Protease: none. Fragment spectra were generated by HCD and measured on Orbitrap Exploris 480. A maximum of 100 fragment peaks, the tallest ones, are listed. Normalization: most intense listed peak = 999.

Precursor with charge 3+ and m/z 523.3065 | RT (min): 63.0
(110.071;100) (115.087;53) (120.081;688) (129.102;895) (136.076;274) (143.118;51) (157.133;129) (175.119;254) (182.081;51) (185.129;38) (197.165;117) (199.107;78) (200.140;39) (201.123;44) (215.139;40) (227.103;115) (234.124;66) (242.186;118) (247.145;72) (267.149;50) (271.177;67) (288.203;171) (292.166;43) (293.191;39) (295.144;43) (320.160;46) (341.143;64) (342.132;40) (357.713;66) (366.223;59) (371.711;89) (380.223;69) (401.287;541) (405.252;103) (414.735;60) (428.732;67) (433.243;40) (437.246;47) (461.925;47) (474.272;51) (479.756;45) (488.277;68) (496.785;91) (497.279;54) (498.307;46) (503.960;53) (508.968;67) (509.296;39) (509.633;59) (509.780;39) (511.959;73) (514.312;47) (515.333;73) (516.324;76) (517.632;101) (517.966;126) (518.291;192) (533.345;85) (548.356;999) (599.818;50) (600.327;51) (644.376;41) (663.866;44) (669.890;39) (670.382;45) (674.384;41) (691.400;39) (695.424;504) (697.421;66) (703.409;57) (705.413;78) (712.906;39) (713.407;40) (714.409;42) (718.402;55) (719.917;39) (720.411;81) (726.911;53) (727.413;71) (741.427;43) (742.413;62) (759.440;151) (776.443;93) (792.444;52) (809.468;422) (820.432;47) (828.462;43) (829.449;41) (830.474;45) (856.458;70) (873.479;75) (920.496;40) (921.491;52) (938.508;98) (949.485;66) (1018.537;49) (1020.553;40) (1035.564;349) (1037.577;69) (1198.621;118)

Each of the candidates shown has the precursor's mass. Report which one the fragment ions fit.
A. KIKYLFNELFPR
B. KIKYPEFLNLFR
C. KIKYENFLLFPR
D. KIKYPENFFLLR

The answer is D, KIKYPENFFLLR. Count the b and y ions that match: 9 for A, 13 for B, 10 for C and 19 for D.

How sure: very strong
Fragment assignments:
548.356 y_4
120.081 immonium F
401.287 y_3
695.424 y_5
809.468 y_6
1035.564 y_8
136.076 immonium Y
175.119 y_1
288.203 y_2
759.440 b_6
517.966 precursor-NH3^3 isotope
242.186 b_2
1198.621 y_9
227.103 internal-PE
405.252 internal-IKY
517.632 precursor-NH3^3
938.508 y_7
371.711 b_6-NH3^2
533.345 b_4
720.411 y_11^2
199.107 internal-PE-CO
516.324 b_4-NH3
873.479 b_7
515.333 b_4-H2O
856.458 b_7-NH3
380.223 b_6^2
428.732 b_7-NH3^2
271.177 y_2-NH3
341.143 internal-PEN
742.413 b_6-NH3
921.491 y_7-NH3
792.444 y_6-NH3
599.818 y_9^2
267.149 internal-FF-CO
1018.537 y_8-NH3
437.246 b_7^2
663.866 y_10^2
295.144 internal-FF
741.427 b_6-H2O
292.166 internal-KY
920.496 y_7-H2O
1020.553 b_8